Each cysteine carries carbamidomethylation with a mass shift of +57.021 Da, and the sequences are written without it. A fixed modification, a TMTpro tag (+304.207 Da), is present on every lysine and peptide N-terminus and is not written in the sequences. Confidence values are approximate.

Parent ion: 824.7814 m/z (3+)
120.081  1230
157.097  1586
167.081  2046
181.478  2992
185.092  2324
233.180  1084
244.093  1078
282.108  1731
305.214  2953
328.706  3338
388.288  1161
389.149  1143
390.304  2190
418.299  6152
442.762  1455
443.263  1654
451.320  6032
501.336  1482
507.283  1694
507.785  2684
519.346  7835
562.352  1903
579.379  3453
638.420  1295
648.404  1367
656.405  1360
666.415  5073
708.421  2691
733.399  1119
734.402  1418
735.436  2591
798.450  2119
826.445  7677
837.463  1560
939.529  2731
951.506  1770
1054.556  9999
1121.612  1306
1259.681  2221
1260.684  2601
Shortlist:
#1 ITFCIDPSLGLNEEQK, probability 99%
Elemental formula: C97[13C]14H180N22[15N]4O34S
Theoretical neutral mass: 2471.3227 Da
Error: -0.1 ppm
Matched intensity: 73%
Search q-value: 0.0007
From protein: Isobutyryl-CoA dehydrogenase, mitochondrial (Acad8, Q9D7B6)
Residues: 29-44
Precursor neutral mass: 2471.322 Da
Order not fixed by the main ion series: P7-L9, G10-L11
Annotation: y1 451.32 | y2 579.38 | y3 708.42 | y4 837.46 | y5 951.51 | y7 1121.61 | b1 418.30 | b2 519.35 | b3 666.42 | b4 826.45 | b5 939.53 | b6 1054.56 | y2-NH3 562.35 | b2-H2O 501.34 | b3-H2O 648.40 | a1 390.30 | a3 638.42 | a4 798.45 | int. PS-CO 157.10 | int. PS-H2O 167.08 | int. PS 185.09 | int. NE 244.09 | int. CID 389.15 | imm(F) 120.08 | intact tag 305.21

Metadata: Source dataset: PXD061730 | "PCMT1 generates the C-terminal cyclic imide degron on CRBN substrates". Species listed for the study: Homo sapiens and Mus musculus. Digest: trypsin. Setup: Orbitrap Eclipse, HCD.